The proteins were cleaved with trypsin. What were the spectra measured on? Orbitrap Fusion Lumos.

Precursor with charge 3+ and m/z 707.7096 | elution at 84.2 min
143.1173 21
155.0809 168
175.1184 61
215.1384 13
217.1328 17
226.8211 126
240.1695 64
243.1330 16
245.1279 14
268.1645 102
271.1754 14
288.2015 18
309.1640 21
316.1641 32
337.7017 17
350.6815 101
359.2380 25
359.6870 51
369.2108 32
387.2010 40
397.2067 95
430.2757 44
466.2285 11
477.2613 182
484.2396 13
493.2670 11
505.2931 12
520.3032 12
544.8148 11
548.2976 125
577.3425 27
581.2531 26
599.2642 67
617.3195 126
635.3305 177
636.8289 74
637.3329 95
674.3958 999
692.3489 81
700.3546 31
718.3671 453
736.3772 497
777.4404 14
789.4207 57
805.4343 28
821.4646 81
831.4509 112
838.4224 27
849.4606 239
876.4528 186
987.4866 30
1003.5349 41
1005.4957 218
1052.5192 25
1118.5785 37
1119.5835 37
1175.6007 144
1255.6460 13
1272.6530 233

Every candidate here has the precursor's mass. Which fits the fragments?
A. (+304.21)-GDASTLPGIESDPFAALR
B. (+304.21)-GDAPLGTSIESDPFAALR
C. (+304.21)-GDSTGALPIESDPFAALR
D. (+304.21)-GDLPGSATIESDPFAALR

Candidate A, (+304.21)-GDASTLPGIESDPFAALR. b and y ions matched in the spectrum: 20 for A, 14 for B, 13 for C and 14 for D.

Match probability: 99%
Fragment matches: 155.08 -> internal PG | 175.12 -> y1 | 215.14 -> internal TL | 217.13 -> internal PF-CO | 243.13 -> internal IE | 245.13 -> internal PF | 268.16 -> internal LPG | 271.18 -> y2-NH3 | 288.20 -> y2 | 316.16 -> internal PFA | 337.70 -> y6²⁺ | 359.24 -> y3 | 369.21 -> internal TLPG | 387.20 -> internal PFAA | 397.21 -> internal PGIE | 430.28 -> y4 | 477.26 -> b2 | 484.24 -> internal PGIES | 520.30 -> a3 | 548.30 -> b3 | 577.34 -> y5 | 599.26 -> internal PGIESD | 617.32 -> b4-H2O | 635.33 -> b4 | 636.83 -> y12²⁺ | 637.33 -> y12²⁺ M+1 | 674.40 -> y6 | 718.37 -> b5-H2O | 736.38 -> b5 | 789.42 -> y7 | 821.46 -> a6 | 831.45 -> b6-H2O | 849.46 -> b6 | 876.45 -> y8 | 987.49 -> y9-H2O | 1003.53 -> b8 | 1005.50 -> y9 | 1118.58 -> y10 | 1119.58 -> y10 M+1 | 1175.60 -> y11 | 1272.65 -> y12